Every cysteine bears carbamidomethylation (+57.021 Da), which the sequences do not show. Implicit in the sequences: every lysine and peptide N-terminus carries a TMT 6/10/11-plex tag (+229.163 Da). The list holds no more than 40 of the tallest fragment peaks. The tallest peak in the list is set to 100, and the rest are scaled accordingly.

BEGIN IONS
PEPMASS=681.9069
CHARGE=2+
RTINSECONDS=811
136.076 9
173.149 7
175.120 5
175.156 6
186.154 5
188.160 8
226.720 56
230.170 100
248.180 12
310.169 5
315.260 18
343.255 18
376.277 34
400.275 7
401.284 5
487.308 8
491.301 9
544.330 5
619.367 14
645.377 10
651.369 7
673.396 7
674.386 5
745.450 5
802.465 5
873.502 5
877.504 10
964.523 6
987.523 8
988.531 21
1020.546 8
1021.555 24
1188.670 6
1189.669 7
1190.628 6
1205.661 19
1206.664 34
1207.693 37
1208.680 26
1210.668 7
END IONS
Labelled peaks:
376.277  y(1) +K
491.301  y(2) +D
619.367  y(4) +GA
1020.546  y(9)
343.255  b(1) +L
400.275  b(2) +G
487.308  b(3) +S
544.330  b(4) +G
645.377  b(5) +T
987.523  b(9)
802.465  y(6)-NH3
315.260  a(1)
673.396  prec-NH3 2+
230.170  tag ion
Suggested sequence: LGSGTVGADK
ID confidence: secure, 99%
Calculated monoisotopic mass: 1361.7920 Da | Explained intensity: 42% | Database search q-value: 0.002 | Order not shown by the fragments: G7-A8

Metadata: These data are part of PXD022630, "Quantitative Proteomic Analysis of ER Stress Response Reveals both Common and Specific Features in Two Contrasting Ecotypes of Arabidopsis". The sample comes from Arabidopsis thaliana. Sample conditions: material: whole seedlings. The digestion used trypsin. The instrument in this experiment was Q Exactive; ions were fragmented by HCD.